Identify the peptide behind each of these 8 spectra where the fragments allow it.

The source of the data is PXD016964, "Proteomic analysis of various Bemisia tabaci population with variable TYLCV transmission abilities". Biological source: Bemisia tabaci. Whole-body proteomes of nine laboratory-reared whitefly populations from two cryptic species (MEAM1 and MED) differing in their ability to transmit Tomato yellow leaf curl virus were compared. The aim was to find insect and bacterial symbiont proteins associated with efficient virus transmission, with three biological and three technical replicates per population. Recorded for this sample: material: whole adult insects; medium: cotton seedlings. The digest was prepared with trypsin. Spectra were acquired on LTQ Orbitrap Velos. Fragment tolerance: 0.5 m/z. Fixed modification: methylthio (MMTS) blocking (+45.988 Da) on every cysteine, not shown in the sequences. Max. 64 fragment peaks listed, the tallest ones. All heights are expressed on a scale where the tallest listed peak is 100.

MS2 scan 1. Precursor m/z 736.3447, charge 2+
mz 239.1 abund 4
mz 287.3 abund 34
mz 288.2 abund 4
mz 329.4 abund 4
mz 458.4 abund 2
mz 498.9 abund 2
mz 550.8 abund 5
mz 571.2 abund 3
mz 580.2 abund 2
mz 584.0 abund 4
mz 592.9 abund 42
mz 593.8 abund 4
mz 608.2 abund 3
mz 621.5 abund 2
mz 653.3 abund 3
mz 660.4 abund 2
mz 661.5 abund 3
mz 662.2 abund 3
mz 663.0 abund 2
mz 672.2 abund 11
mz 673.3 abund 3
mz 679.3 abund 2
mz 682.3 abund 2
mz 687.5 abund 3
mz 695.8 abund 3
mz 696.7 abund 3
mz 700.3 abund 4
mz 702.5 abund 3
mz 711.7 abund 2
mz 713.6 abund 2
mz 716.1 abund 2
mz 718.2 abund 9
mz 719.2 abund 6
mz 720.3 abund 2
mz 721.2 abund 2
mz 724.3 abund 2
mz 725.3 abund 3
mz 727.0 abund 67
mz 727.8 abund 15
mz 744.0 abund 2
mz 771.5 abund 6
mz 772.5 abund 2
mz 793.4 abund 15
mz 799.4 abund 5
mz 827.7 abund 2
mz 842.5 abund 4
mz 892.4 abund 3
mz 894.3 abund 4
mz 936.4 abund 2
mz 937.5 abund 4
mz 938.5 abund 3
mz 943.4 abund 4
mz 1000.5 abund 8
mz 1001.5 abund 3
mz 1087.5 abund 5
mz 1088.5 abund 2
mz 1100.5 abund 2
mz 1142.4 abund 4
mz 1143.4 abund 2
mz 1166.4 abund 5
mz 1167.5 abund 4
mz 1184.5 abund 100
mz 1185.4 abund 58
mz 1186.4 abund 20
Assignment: CHPSGTAVTIEGPR as its M+1 isotope [almost certain]
Precursor neutral mass: 1470.675 Da (M+1 peak)
Order not shown by the fragments: C1-H2, G12-R14
Peak annotations: b2 at 287.3; y4 at 458.4; y5 at 571.2; y12²⁺ at 592.9; y6 at 672.2; y6 iso1 at 673.3; b7-H2O at 682.3; b7 at 700.3; precursor-H2O²⁺ at 727.0; y7 at 771.5; y7 iso1 at 772.5; b8 at 799.4; y8 at 842.5; y9 at 943.4; y10 at 1000.5; y10 iso1 at 1001.5; y11 at 1087.5; y11 iso1 at 1088.5; b11 at 1142.4; b11 iso1 at 1143.4; y12 at 1184.5; y12 iso1 at 1185.4

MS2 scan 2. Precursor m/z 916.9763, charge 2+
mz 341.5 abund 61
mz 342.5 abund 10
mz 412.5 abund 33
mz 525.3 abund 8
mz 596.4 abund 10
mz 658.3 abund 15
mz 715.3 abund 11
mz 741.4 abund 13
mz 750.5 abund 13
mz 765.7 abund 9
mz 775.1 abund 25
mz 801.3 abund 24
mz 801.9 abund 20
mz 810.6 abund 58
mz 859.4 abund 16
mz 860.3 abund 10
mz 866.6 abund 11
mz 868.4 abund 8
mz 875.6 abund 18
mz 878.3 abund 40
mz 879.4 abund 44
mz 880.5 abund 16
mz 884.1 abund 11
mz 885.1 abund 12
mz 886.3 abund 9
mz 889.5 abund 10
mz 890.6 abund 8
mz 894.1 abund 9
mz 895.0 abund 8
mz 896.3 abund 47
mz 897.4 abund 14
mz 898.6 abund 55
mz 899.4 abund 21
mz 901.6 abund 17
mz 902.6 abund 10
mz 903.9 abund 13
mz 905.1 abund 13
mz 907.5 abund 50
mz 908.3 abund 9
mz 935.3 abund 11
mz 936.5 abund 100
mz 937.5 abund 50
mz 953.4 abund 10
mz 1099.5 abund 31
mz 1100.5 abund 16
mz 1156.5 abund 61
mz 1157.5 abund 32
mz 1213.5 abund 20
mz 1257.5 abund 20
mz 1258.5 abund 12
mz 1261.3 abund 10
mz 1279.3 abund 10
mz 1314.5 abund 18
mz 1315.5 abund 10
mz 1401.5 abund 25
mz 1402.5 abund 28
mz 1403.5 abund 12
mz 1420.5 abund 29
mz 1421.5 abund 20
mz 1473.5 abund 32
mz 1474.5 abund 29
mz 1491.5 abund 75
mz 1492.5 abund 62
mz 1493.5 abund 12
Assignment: VIAM[Oxidation]SGTGYGPWAIAPPK as its M+1 isotope [almost certain]
Precursor neutral mass: 1831.938 Da (M+1 peak)
Order not shown by the fragments: V1-I2, A3-M4, P11-W12, P16-K18
Peak annotations: y5 at 525.3; y6 at 596.4; b7-H2O at 658.3; b8-H2O at 715.3; y16²⁺ at 810.6; a9 at 868.4; b9-H2O at 878.3; y8 at 879.4; y8 iso1 at 880.5; b9 at 896.3; b9 iso1 at 897.4; precursor-H2O²⁺ at 907.5; b10-H2O at 935.3; y9 at 936.5; y9 iso1 at 937.5; b10 at 953.4; y10 at 1099.5; y10 iso1 at 1100.5; y11 at 1156.5; y11 iso1 at 1157.5; y12 at 1257.5; y12 iso1 at 1258.5; y13 at 1314.5; y13 iso1 at 1315.5; y14 at 1401.5; b14-H2O at 1402.5; b14-H2O iso1 at 1403.5; b14 at 1420.5; b14 iso1 at 1421.5; b15 at 1491.5; b15 iso1 at 1492.5

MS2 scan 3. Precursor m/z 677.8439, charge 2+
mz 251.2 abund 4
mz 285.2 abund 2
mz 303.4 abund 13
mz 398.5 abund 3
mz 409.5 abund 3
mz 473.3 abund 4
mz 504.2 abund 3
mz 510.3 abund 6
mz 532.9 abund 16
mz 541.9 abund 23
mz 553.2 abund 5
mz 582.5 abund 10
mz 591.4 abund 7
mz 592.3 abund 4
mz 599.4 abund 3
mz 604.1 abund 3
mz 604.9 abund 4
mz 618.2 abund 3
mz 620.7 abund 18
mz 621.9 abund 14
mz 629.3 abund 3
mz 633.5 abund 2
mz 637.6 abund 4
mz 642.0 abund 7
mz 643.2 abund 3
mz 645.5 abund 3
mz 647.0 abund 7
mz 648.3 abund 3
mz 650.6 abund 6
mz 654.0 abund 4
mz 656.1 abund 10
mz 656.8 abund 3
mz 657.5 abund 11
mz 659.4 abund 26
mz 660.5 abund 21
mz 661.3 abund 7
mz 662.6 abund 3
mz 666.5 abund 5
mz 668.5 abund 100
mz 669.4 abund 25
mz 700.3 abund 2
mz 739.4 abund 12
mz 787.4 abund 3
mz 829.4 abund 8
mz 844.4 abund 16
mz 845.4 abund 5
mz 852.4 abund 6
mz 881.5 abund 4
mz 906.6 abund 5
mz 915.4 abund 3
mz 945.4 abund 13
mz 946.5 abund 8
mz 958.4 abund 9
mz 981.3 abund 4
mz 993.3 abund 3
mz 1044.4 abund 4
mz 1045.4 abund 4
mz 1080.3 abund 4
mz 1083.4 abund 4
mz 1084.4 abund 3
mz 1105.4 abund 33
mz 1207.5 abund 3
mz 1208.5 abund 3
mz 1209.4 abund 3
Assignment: ATVHTGSNIYYK as its M+1 isotope [almost certain]
Precursor neutral mass: 1353.673 Da (M+1 peak)
Order not shown by the fragments: A1-T2, N8-I9
Peak annotations: b5 at 510.3; y9-H2O²⁺ at 532.9; y9²⁺ at 541.9; y10-H2O²⁺ at 582.5; y10²⁺ at 591.4; precursor-H2O²⁺ at 668.5; y5 at 700.3; y6 at 787.4; y7 at 844.4; y7 iso1 at 845.4; b9 at 881.5; y8 at 945.4; y8 iso1 at 946.5; b10 at 1044.4; b11 at 1207.5

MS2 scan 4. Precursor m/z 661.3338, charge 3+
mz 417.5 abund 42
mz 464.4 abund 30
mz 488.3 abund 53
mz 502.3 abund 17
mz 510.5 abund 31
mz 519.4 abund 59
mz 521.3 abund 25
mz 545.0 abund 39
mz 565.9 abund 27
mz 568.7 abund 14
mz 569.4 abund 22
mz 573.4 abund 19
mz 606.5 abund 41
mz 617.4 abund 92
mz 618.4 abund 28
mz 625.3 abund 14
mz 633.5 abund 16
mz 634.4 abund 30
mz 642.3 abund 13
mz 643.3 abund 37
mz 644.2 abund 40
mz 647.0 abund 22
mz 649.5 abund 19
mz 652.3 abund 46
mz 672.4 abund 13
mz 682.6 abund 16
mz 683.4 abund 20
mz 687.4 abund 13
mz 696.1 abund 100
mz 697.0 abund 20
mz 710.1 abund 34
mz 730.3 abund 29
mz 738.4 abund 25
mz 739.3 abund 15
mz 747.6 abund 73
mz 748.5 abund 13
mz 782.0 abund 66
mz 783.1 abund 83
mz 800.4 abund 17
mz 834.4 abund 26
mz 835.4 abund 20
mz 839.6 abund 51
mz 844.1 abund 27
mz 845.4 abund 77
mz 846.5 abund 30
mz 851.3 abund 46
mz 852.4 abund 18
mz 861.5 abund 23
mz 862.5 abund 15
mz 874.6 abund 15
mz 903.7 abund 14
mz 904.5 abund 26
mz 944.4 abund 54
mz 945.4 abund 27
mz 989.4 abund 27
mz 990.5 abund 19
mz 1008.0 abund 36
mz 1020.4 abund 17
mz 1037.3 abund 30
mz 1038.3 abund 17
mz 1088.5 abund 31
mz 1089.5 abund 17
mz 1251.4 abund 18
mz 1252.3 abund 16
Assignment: FFNTNNLWVDLEAIER as its M+1 isotope [more likely than not]; FFNTN[Deamidated]NLWVDLEAIER [less likely]; FFN[Deamidated]TNNLWVDLEAIER [less likely]
Deamidation and a 13C precursor both add about 1 Da.
Precursor neutral mass: 1980.980 Da (M+1 peak)
Peak annotations (top candidate): y3 at 417.5; y4 at 488.3; b8-H2O²⁺ or b4 at 510.5; b8²⁺ at 519.4; y9²⁺ at 565.9; b9²⁺ at 568.7; y5 at 617.4; y5 iso1 at 618.4; y6 at 730.3; b6 or b12-H2O²⁺ at 738.4; b12²⁺ at 747.6; b13²⁺ at 783.1; b7-NH3 at 834.4; b14²⁺ at 839.6; y14²⁺ at 844.1; y7 at 845.4; y7 iso1 at 846.5; b7 at 851.3; b7 iso1 at 852.4; y8 at 944.4; y8 iso1 at 945.4; b8 at 1037.3; b8 iso1 at 1038.3; b10 at 1251.4; b10 iso1 at 1252.3

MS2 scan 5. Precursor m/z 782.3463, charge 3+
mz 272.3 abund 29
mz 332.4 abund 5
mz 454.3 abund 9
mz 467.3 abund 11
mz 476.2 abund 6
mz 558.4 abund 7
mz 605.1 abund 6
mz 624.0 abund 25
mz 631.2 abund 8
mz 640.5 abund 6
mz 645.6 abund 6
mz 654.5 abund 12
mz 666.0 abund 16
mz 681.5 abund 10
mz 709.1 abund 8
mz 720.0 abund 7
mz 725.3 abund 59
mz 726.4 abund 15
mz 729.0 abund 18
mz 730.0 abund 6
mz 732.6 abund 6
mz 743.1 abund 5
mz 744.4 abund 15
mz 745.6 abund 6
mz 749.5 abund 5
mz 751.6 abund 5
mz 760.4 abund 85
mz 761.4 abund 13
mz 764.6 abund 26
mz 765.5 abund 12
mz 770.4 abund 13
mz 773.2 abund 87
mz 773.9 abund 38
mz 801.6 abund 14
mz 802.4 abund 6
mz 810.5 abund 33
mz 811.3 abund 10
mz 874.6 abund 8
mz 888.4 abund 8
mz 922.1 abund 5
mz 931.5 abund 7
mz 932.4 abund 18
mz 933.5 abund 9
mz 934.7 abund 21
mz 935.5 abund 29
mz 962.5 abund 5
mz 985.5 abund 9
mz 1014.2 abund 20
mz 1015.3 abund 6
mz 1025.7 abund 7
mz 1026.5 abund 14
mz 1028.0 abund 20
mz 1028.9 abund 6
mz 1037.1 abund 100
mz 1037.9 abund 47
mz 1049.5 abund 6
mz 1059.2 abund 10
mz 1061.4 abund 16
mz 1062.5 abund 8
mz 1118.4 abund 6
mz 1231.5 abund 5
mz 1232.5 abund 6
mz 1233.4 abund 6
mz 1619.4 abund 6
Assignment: CPQTPRPTSPPVCYPGSPDPR as its M+1 isotope [highly likely]
Precursor neutral mass: 2344.017 Da (M+1 peak)
Order not shown by the fragments: C1-P2, P5-S9, P15-D19, P20-R21
Peak annotations: y2 at 272.3; b4 at 476.2; b11²⁺ at 605.1; b12²⁺ at 654.5; y12²⁺ at 666.0; y7 at 725.3; y7 iso1 at 726.4; b13²⁺ at 729.0; b14-H2O²⁺ or b14-NH3²⁺ at 801.6; b14²⁺ at 810.5; y8 at 888.4; y17²⁺ at 934.7; y18²⁺ at 985.5; b9 at 1014.2; b9 iso1 at 1015.3; b19-H2O²⁺ at 1028.0; b19²⁺ or y9 at 1037.1; y19²⁺ at 1049.5; y10-H2O at 1118.4; b14 at 1619.4

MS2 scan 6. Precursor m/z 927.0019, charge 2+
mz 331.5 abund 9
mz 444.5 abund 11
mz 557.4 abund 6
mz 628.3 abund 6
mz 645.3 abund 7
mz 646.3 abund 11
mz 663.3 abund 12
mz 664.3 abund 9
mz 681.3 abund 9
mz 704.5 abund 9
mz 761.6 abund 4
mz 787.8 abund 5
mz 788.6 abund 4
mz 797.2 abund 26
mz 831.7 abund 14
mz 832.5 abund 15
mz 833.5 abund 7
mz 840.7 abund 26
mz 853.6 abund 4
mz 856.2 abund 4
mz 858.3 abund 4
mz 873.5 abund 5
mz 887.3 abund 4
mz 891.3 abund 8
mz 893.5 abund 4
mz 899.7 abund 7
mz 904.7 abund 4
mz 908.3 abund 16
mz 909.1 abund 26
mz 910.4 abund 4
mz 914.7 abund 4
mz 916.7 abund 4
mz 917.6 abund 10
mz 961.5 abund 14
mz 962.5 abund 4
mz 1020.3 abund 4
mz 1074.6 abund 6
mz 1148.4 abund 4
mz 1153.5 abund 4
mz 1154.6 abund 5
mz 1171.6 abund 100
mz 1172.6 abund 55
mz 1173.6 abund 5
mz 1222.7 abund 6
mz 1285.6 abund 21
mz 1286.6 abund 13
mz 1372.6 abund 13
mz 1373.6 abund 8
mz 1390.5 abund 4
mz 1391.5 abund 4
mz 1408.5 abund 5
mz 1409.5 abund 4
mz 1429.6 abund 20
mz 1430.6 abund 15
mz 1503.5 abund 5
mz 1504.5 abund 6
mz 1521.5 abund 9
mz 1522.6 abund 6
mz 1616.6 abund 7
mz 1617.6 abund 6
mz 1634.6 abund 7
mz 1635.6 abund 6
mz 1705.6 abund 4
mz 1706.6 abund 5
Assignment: ATSYGSNPLEQFLLLAK as its M+1 isotope [almost certain]
Precursor neutral mass: 1851.989 Da (M+1 peak)
Order not shown by the fragments: A1-T2, A16-K17
Peak annotations: y4 at 444.5; y5 at 557.4; b7-H2O at 663.3; b7 at 681.3; y6 at 704.5; y14²⁺ at 797.2; y7 at 832.5; y7 iso1 at 833.5; y15²⁺ at 840.7; b9-H2O at 873.5; b9 at 891.3; precursor-H2O²⁺ at 917.6; y8 at 961.5; y8 iso1 at 962.5; b10 at 1020.3; y9 at 1074.6; b11 at 1148.4; y10-H2O at 1153.5; y10-NH3 at 1154.6; y10 at 1171.6; y10 iso1 at 1172.6; y11 at 1285.6; y11 iso1 at 1286.6; y12 at 1372.6; y12 iso1 at 1373.6; b13-H2O at 1390.5; b13-NH3 at 1391.5; b13 at 1408.5; b13 iso1 at 1409.5; y13 at 1429.6; y13 iso1 at 1430.6; b14 at 1521.5; b14 iso1 at 1522.6; b15-H2O at 1616.6; b15 at 1634.6; b15 iso1 at 1635.6

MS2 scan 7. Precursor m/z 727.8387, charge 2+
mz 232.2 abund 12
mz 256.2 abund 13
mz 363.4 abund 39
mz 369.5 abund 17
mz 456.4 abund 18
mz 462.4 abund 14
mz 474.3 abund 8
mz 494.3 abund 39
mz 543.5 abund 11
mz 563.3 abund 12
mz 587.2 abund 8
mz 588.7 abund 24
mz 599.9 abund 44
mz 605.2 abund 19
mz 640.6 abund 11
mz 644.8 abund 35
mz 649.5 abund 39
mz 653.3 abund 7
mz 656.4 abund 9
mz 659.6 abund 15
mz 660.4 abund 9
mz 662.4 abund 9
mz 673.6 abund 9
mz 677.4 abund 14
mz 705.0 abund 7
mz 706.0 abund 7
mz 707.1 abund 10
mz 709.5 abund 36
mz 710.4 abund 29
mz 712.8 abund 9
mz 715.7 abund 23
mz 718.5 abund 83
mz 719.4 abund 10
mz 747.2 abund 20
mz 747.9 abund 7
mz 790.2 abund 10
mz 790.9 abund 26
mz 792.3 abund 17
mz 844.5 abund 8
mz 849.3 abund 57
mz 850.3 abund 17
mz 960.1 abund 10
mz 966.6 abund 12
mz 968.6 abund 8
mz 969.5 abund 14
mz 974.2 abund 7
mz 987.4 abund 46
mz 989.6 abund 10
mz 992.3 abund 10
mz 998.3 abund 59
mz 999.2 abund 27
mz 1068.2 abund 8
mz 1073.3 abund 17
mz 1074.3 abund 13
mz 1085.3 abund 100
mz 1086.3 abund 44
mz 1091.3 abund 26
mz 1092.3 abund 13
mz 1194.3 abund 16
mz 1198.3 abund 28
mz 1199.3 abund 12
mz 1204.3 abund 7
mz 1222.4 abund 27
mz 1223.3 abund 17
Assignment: GVVISCGDNTVMGR as its M+1 isotope [almost certain]
Precursor neutral mass: 1453.663 Da (M+1 peak)
Order not shown by the fragments: G1-V2, G13-R14
Peak annotations: y5 at 563.3; b6-H2O at 587.2; y11²⁺ at 599.9; b6 at 605.2; y12²⁺ at 649.5; y6 at 677.4; precursor-H2O²⁺ at 718.5; y7 at 792.3; y8 at 849.3; y8 iso1 at 850.3; b10-H2O at 974.2; b10 at 992.3; y9 at 998.3; y9 iso1 at 999.2; y10-NH3 at 1068.2; b11-H2O at 1073.3; b11-H2O iso1 at 1074.3; y10 at 1085.3; y10 iso1 at 1086.3; b11 at 1091.3; b11 iso1 at 1092.3; y11 at 1198.3; y11 iso1 at 1199.3; b12-H2O at 1204.3; b12 at 1222.4; b12 iso1 at 1223.3

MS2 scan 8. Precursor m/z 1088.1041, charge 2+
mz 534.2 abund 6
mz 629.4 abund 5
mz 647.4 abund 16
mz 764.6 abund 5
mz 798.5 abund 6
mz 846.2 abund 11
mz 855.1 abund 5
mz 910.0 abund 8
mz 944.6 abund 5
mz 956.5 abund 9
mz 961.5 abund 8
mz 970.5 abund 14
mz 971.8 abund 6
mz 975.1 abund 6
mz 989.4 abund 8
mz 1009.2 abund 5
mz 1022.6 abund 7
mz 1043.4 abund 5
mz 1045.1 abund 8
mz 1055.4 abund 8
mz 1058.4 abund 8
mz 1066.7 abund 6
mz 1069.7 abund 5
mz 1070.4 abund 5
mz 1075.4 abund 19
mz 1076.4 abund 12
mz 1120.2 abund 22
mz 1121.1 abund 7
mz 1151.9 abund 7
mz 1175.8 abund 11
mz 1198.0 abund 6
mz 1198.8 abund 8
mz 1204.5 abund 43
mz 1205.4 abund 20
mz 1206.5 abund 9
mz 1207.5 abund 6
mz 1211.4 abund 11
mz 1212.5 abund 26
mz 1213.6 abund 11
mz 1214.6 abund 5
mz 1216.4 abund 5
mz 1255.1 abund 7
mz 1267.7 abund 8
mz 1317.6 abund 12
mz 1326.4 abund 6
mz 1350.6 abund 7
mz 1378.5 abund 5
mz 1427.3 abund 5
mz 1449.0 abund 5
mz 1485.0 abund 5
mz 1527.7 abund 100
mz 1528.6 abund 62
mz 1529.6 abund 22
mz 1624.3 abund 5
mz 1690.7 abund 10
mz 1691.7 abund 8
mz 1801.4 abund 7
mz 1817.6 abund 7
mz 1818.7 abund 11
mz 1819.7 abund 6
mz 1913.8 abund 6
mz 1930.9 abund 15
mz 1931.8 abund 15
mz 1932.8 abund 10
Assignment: ILEQYPLLENYVDNILPK as its M+1 isotope [highly likely]
Precursor neutral mass: 2174.194 Da (M+1 peak)
Order not shown by the fragments: I1-E3, P6-L7, V12-L16, P17-K18
Peak annotations: b5-H2O at 629.4; b5 at 647.4; y7 at 798.5; y14²⁺ at 846.2; y15²⁺ at 910.0; y8 at 961.5; b8 at 970.5; y9-NH3 at 1058.4; y9 at 1075.4; y9 iso1 at 1076.4; y10 at 1204.5; y10 iso1 at 1205.4; y11 at 1317.6; y13 at 1527.7; y13 iso1 at 1528.6; y14 at 1690.7; y14 iso1 at 1691.7; y15 at 1818.7; y15 iso1 at 1819.7; b16-NH3 at 1913.8; b16 at 1930.9; b16 iso1 at 1931.8